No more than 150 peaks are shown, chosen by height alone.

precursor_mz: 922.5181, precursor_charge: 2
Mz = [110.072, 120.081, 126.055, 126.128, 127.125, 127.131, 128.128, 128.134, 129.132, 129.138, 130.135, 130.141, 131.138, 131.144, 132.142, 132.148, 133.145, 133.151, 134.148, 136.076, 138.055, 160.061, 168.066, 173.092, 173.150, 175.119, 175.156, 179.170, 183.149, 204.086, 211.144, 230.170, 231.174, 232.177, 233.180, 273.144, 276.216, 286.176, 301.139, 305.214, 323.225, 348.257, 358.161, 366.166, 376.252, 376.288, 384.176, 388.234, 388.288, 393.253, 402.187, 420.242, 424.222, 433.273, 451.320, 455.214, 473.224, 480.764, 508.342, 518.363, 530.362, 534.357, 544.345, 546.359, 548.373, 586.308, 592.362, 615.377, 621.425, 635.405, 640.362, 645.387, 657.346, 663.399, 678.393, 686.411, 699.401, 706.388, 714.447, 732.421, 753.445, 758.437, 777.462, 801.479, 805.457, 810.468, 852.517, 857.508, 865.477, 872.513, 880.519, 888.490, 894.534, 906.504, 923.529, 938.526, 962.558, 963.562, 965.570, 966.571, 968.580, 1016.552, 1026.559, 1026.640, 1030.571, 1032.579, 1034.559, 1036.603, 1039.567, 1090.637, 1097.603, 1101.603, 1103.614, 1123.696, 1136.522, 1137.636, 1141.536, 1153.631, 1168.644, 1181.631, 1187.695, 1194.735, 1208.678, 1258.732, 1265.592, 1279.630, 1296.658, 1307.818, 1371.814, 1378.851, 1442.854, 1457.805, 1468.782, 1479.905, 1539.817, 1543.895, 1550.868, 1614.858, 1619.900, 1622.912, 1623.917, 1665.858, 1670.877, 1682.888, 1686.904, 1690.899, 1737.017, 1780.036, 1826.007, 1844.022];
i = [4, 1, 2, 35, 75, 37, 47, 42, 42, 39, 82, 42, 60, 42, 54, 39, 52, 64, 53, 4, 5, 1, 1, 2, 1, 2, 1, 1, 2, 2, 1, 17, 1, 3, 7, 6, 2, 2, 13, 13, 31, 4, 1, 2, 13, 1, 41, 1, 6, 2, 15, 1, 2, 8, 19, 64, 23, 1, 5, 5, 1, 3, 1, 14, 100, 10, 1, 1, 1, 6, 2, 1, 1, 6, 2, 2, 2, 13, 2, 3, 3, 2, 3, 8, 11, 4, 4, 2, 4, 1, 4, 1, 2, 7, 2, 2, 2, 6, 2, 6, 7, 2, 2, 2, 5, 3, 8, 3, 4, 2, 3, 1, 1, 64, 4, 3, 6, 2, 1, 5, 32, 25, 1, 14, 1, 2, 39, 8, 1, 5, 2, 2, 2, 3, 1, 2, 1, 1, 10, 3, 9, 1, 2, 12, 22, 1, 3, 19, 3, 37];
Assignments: 451.32 y1 +K[TMTpro], 548.37 y2 +P, 663.40 y3 +D, 810.47 y4 +F, 938.53 y5 +Q, 1039.57 y6 +T, 1468.78 y10, 376.25 b1 +[TMTpro]-A, 433.27 b2 +G, 546.36 b3 +I, 706.39 b4 +C[Carbamidomethyl], 805.46 b5 +V, 906.50 b6 +T, 1034.56 b7 +Q, 1181.63 b8 +F, 1296.66 b9 +D, 530.36 y2-H2O, 645.39 y3-H2O, 888.49 b6-H2O, 1016.55 b7-H2O, 1279.63 b9-NH3, 348.26 a1, 518.36 a3, 678.39 a4, 777.46 a5, 1153.63 a8, 1844.02 p, 120.08 immonium F, 305.21 whole tag, 126.13 tag reporter, 127.13 tag reporter, 127.13 tag reporter, 128.13 tag reporter, 128.13 tag reporter, 129.13 tag reporter, 129.14 tag reporter, 130.14 tag reporter, 130.14 tag reporter, 131.14 tag reporter, 131.14 tag reporter, 132.14 tag reporter, 132.15 tag reporter, 133.15 tag reporter, 133.15 tag reporter, 134.15 tag reporter
Suggested sequence: [TMTpro]-AGIC[Carbamidomethyl]VTQFDPK[TMTpro] (confident, 99%)
Modifications: a TMTpro tag on the N-terminus, carbamidomethylation on C4 and a TMTpro tag on K11 | Molecular formula: C70[13C]14H136N16[15N]4O23S | Mass error: +3.1 ppm | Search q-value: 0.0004 | From protein: Selenocysteine-specific elongation factor (EEFSEC, A0A9F5MXC1) | Measured neutral mass: 1843.022 Da | Residues the ladder does not order: none

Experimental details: The sample analysed here came from Python bivittatus. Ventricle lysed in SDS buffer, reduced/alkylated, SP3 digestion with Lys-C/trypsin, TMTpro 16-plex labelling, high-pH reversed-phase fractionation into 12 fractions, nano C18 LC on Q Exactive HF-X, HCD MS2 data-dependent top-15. Recorded for this sample: material: heart ventricle tissue; mixed: pooled feeding timepoints (TMT multiplex). Enzyme used for proteolysis: trypsin. Acquisition was done on Q Exactive HF-X. Fragments with a clear isotope pattern were recalculated as singly charged ions.